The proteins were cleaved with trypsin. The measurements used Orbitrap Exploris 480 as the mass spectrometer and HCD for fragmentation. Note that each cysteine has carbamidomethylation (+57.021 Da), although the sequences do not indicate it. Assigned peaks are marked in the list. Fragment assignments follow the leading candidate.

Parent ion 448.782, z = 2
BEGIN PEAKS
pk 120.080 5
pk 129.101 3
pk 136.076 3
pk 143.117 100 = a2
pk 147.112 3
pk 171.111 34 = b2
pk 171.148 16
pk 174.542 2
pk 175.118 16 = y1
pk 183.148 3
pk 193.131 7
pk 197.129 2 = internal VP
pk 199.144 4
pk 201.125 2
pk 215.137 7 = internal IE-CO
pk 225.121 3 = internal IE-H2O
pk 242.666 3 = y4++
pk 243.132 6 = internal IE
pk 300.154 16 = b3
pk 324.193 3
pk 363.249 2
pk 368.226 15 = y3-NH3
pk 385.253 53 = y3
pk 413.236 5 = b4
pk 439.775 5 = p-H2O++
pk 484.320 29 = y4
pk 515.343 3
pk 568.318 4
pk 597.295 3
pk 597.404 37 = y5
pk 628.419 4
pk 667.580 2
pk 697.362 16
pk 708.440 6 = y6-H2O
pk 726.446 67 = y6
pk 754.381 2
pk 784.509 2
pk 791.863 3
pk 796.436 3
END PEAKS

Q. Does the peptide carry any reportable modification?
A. No reportable modification.

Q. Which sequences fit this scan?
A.
* GIELVPLR (prob. 0.99)